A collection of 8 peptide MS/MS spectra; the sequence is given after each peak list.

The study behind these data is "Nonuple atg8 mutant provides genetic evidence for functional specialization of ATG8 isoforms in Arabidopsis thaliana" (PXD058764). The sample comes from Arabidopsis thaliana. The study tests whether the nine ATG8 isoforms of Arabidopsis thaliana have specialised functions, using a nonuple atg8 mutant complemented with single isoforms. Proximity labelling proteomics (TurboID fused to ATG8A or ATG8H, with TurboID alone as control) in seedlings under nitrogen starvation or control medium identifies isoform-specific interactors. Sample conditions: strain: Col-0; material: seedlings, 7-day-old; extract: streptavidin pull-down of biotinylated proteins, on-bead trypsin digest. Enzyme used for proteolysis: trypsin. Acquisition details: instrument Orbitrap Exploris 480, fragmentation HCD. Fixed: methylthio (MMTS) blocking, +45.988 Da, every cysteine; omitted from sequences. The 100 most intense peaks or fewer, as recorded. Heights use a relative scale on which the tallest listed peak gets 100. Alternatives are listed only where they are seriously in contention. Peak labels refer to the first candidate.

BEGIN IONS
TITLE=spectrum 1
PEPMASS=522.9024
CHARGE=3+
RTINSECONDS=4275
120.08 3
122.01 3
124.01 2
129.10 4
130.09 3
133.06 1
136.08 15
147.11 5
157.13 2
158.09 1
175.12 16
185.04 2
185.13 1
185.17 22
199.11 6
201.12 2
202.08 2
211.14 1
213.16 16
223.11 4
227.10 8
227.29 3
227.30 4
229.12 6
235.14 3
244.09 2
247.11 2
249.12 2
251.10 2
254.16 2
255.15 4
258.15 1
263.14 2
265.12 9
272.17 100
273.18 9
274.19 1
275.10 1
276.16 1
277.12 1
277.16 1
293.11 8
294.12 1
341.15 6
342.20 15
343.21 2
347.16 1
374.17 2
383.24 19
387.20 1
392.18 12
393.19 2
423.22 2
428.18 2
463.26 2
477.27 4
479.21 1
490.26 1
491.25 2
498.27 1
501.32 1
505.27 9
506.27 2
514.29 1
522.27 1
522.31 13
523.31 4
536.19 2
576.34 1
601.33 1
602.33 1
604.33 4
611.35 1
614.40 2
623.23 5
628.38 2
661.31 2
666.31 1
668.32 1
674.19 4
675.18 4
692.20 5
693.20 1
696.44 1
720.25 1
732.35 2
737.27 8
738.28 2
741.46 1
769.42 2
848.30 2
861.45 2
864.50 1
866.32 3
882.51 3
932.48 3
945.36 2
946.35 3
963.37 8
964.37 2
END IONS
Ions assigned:
ion	m/z
y1	175.12
y2	272.17
y3	387.20
y4	536.19
y5	623.23
y6	737.27
y7	866.32
y8	963.37
b2	213.16
b3	342.20
b4	505.27
b5	604.33
y1-NH3	158.09
y2-H2O	254.16
y2-NH3	255.15
y6-NH3	720.25
y7-H2O	848.30
y8-H2O	945.36
y8-NH3	946.35
a2	185.17
a4	477.27
a5	576.34
int(PE-CO)	199.11
int(VE-CO)	201.12
int(NS)	202.08
int(PE)	227.10
int(VE)	229.12
int(YV-CO)	235.14
int(EN)	244.09
int(YV)	263.14
int(EY-CO)	265.12
int(EY-H2O)	275.10
int(EY)	293.11
int(PEN)	341.15
int(VEY-H2O)	374.17
int(VEY)	392.18
int(PENS)	428.18
int(VEYV)	491.25
int(PENSCD)	692.20
immonium Y	136.08
y2 13C	273.18
int(EY) 13C	294.12
b3 13C	343.21
int(VEY) 13C	393.19
b4 13C	506.27
int(PENSCD) 13C	693.20
y6 13C	738.28
y8 13C	964.37
Putative peptide: IVEYVPENSCDPR, 99%
Backbone bonds with an ion: 11 of 12

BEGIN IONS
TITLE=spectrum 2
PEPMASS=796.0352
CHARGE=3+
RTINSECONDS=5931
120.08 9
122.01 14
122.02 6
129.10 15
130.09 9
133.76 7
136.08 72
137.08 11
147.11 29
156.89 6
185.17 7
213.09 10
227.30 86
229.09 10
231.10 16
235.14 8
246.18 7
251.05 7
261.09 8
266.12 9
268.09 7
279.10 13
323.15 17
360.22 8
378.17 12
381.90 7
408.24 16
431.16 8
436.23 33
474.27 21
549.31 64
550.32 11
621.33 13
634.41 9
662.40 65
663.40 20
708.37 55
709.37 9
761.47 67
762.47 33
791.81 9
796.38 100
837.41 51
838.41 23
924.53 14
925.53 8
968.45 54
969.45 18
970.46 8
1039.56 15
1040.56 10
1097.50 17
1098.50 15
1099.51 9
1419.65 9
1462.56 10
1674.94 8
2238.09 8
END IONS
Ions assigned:
ion	m/z
y1	147.11
y2	246.18
y3	360.22
y4	474.27
y5	621.33
y6	708.37
y7	837.41
y8	968.45
y9	1097.50
y12	1462.56
b3	266.12
b4	323.15
b5	436.23
b6	549.31
b7	662.40
b8	761.47
b9	924.53
b10	1039.56
y1-H2O	129.10
y1-NH3	130.09
a5	408.24
int(TE-H2O)	213.09
int(NN)	229.09
int(TE)	231.10
int(CT)	251.05
int(EM)	261.09
int(YD)	279.10
int(VYD)	378.17
immonium F	120.08
immonium Y	136.08
immonium Y 13C	137.08
b6 13C	550.32
b7 13C	663.40
y6 13C	709.37
b8 13C	762.47
y7 13C	838.41
b9 13C	925.53
y8 13C	969.45
y8 13C2	970.46
b10 13C	1040.56
y9 13C	1098.50
y9 13C2	1099.51
Putative peptide: GAHGIIIVYDCTEMESFNNVK, 99%
Backbone bonds with an ion: 17 of 20 | Protein's organism: Arabidopsis thaliana

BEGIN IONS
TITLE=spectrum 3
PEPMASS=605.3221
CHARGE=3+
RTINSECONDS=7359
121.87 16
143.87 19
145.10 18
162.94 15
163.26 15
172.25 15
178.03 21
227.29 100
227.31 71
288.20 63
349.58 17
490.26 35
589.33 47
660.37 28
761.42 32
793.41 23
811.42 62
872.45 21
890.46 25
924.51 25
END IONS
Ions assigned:
ion	m/z
y2	288.20
y4	490.26
y5	589.33
y6	660.37
y7	761.42
y8	890.46
b8	811.42
b9	924.51
y8-H2O	872.45
b8-H2O	793.41
Putative peptide: IPAEIASEIETAVSDLR, 90%
Backbone bonds with an ion: 7 of 16

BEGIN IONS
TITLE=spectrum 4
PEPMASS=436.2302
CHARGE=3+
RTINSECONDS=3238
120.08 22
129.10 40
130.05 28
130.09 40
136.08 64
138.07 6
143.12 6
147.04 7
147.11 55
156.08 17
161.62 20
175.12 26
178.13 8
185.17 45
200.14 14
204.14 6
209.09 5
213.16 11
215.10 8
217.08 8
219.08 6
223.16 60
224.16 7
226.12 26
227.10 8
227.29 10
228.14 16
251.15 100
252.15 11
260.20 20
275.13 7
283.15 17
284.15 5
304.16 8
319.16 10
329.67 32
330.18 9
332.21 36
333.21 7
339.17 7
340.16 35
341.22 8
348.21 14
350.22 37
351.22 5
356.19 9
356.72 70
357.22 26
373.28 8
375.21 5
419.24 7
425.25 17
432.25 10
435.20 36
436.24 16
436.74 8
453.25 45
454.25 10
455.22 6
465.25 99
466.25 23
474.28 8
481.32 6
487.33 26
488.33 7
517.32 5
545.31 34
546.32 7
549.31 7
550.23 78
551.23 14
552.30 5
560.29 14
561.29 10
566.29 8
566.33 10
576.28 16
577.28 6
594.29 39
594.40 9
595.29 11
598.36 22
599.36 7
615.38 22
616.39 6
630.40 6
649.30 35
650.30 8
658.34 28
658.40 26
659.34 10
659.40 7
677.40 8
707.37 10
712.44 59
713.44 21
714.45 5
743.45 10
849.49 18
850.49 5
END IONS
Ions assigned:
ion	m/z
y1	175.12
y2	304.16
y4	550.23
y5	649.30
b3	375.21
b4	474.28
b5	545.31
b6	658.40
b5-CH4SO	481.32
b6-CH4SO	594.40
a5	517.32
a6	630.40
b5 13C	546.32
y4 13C	551.23
y5 13C	650.30
b6 13C	659.40
Putative peptide: KM(+15.99)VVALVDMER, 90%
Backbone bonds with an ion: 7 of 10

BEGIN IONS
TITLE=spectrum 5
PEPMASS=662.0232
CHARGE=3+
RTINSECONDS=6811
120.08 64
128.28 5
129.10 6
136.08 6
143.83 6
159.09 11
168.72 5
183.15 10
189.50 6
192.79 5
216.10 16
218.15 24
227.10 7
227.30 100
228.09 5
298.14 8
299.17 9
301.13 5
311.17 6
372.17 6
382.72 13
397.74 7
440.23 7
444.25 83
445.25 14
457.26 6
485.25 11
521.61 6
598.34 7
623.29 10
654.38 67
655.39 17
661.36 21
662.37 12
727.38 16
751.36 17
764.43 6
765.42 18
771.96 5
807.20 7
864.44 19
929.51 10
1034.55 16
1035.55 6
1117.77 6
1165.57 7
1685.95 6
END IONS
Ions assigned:
ion	m/z
y2	218.15
y4	444.25
y6	654.38
y8	929.51
b3	301.13
b4	372.17
b5	485.25
b6	598.34
b7	727.38
y1-H2O	129.10
y7-H2O	764.43
y7-NH3	765.42
y7-H2O^2+	382.72
a5	457.26
int(SQ)	216.10
int(PE)	227.10
int(PEA)	298.14
int(GGAL)	299.17
immonium F	120.08
immonium W	159.09
y4 13C	445.25
y6 13C	655.39
Putative peptide: WGGALLELSQFQPIPEAK, 99%
Backbone bonds with an ion: 9 of 17

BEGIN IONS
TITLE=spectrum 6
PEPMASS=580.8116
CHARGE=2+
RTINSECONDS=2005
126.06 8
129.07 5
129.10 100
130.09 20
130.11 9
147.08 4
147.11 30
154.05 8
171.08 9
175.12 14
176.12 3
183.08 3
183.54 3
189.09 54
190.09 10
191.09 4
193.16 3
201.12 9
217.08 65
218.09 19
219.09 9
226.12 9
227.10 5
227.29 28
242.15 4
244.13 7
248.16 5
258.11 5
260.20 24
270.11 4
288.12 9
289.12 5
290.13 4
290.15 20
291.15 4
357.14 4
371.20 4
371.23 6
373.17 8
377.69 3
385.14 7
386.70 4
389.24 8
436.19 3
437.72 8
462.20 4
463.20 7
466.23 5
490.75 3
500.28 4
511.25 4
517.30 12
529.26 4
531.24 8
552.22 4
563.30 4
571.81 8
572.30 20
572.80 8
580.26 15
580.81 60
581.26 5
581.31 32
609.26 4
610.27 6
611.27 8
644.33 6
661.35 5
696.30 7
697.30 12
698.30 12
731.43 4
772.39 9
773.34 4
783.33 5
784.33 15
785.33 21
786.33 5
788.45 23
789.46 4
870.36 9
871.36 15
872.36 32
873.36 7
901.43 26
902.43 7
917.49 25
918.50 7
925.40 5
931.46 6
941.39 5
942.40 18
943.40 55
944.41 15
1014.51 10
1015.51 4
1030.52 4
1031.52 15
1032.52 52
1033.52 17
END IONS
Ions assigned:
ion	m/z
y1	147.11
y2	260.20
y3	389.24
y4	517.30
y6	731.43
y7	788.45
y8	917.49
y9	1032.52
b2	244.13
b3	373.17
b5	531.24
b6	644.33
b7	772.39
b7^2+	386.70
b8	901.43
b9	1014.51
y1-H2O	129.10
y1-NH3	130.09
y3-H2O	371.23
y4-NH3	500.28
b2-H2O	226.12
b2-NH3	227.10
b7-H2O^2+	377.69
prec-H2O^2+	571.81
prec-NH3^2+	572.30
prec^2+	580.81
int(EGT-H2O)	270.11
int(EGT)	288.12
y1-H2O 13C	130.11
prec-NH3^2+ 13C	572.80
prec^2+ 13C	581.31
y7 13C	789.46
b8 13C	902.43
y8 13C	918.50
b9 13C	1015.51
y9 13C	1033.52
Putative peptide: KDEGTIQELK, 99%
Backbone bonds with an ion: 9 of 9

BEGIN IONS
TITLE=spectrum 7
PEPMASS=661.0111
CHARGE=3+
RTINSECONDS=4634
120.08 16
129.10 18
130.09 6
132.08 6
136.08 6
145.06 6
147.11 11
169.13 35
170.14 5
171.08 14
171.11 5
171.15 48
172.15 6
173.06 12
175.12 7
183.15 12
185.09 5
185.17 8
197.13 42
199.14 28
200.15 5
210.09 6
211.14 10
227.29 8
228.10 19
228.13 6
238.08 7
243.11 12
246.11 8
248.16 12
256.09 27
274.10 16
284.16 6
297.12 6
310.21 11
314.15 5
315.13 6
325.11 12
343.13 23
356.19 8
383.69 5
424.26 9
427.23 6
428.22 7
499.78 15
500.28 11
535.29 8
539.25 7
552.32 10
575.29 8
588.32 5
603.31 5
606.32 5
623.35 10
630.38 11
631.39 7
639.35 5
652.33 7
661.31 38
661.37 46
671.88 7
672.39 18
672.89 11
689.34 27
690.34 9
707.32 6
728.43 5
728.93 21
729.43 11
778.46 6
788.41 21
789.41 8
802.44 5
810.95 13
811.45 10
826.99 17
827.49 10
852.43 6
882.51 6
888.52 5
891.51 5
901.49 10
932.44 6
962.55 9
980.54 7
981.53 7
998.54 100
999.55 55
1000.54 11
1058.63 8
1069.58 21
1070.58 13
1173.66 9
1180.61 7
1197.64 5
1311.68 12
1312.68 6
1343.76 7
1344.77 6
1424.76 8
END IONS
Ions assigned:
ion	m/z
y1	147.11
y4	428.22
y5	575.29
y6	689.34
y7	788.41
y8	901.49
y9	998.54
y9^2+	499.78
y10	1069.58
y10^2+	535.29
y11	1197.64
y12	1311.68
y13	1424.76
y15^2+	810.95
b2	173.06
b3	274.10
y1-H2O	129.10
y1-NH3	130.09
y9-H2O	980.54
y11-NH3	1180.61
y15-NH3^2+	802.44
b3-H2O	256.09
b4-H2O	343.13
b6-H2O	539.25
b7-H2O	652.33
a2	145.06
a3	246.11
int(SPV)	284.16
int(PVL)	310.21
int(NQA)	314.15
int(LNQ)	356.19
int(PVLN)	424.26
int(LNQA)	427.23
int(PVLNQ)	552.32
int(PVLNQA)	623.35
immonium F	120.08
y9^2+ 13C	500.28
y6 13C	690.34
y7 13C	789.41
y15^2+ 13C	811.45
y9 13C	999.55
y9 13C2	1000.54
y10 13C	1070.58
y12 13C	1312.68
Putative peptide: DGTSPVLNQAPLVNFSGHK, 99%
Backbone bonds with an ion: 14 of 18

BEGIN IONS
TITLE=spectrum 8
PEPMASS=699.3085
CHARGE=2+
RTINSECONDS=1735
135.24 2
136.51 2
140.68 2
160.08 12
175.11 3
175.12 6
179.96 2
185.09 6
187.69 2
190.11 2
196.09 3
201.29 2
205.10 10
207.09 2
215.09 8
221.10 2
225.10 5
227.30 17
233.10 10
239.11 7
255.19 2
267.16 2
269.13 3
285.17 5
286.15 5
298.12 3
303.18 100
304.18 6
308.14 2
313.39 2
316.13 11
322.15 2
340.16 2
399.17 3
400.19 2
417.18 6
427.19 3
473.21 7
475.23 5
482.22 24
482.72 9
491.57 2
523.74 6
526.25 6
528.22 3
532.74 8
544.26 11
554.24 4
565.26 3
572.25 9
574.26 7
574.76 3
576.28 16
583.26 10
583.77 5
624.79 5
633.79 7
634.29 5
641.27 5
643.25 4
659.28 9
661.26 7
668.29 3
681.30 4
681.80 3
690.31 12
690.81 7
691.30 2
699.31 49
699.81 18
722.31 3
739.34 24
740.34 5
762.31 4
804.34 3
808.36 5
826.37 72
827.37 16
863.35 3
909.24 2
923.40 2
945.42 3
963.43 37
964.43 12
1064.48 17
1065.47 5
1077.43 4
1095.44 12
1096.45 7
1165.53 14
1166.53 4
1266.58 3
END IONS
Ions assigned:
ion	m/z
y1	175.12
y2	303.18
y4	475.23
y5	576.28
y6	739.34
y7	826.37
y8	963.43
y8^2+	482.22
y9	1064.48
y9^2+	532.74
y10	1165.53
y10^2+	583.26
y11	1266.58
y11^2+	633.79
b2	233.10
b5	572.25
b6	659.28
b8	923.40
b10	1095.44
y2-H2O	285.17
y2-NH3	286.15
y3-H2O	400.19
y6-NH3	722.31
y7-H2O	808.36
y8-H2O	945.42
y8-H2O^2+	473.21
y9-H2O^2+	523.74
y10-H2O^2+	574.26
y11-H2O^2+	624.79
b2-H2O	215.09
b3-H2O	316.13
b4-H2O	417.18
b5-H2O	554.24
b6-H2O	641.27
b7-H2O	804.34
b10-H2O	1077.43
a2	205.10
a5	544.26
prec-H2O^2+	690.31
prec^2+	699.31
int(HS-H2O)	207.09
int(TH-H2O)	221.10
int(HS)	225.10
int(TH)	239.11
int(TTH-H2O)	322.15
int(TTH)	340.16
int(TTHS)	427.19
y2 13C	304.18
y8^2+ 13C	482.72
y10-H2O^2+ 13C	574.76
y11^2+ 13C	634.29
prec-H2O^2+ 13C	690.81
prec-H2O^2+ 13C2	691.30
prec^2+ 13C	699.81
y6 13C	740.34
y7 13C	827.37
y8 13C	964.43
y9 13C	1065.47
b10 13C	1096.45
y10 13C	1166.53
Putative peptide: MTTTHSYTGDQR, 99%
Backbone bonds with an ion: 10 of 11